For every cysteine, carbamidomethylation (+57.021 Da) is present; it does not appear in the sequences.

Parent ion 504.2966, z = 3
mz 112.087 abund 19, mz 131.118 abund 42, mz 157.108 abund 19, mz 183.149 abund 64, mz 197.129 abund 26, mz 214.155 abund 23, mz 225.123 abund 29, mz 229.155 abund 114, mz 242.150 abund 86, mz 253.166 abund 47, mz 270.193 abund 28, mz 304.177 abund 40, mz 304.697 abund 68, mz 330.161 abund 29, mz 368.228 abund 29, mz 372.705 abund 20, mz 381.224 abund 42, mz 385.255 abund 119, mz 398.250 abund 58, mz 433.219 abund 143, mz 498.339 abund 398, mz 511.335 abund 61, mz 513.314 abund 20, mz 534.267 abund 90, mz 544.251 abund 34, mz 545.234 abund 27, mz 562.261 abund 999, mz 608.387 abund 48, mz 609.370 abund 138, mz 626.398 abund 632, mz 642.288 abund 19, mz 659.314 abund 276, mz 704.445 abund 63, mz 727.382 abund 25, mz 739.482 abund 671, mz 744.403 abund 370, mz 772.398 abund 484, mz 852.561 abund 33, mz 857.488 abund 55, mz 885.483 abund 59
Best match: RFEEPILQIRPL
Chance of being right: 99%
Mods: none; Molecular formula: C70H115N19O18; Theoretical neutral mass: 1509.8667 Da; Error: +0.8 ppm; Share of listed intensity explained: 91%; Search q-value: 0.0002; Measured neutral mass: 1509.868 Da; Peptide ends: one end was not made by the enzyme; Residues whose order the peaks leave open: R1-F2, P11-L12
Peak annotations: imm(R-NH3) 112.087, internal LQ-CO 214.155, y_2 229.155, internal LQ 242.150, internal IR 270.193, b_2 304.177, b_5^2+ 330.161, y_3-NH3 368.228, y_3 385.255, internal QIR 398.250, b_3 433.219, y_4 498.339, internal LQIR 511.335, a_4 534.267, b_4-H2O 544.251, b_4-NH3 545.234, b_4 562.261, y_5-NH3 609.370, y_5 626.398, b_5-NH3 642.288, b_5 659.314, y_6 739.482, a_6 744.403, b_6 772.398, y_7 852.561, a_7 857.488, b_7 885.483

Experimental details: Proteolysis was carried out with trypsin. MS instrument: Orbitrap Exploris 480 | fragmentation: HCD.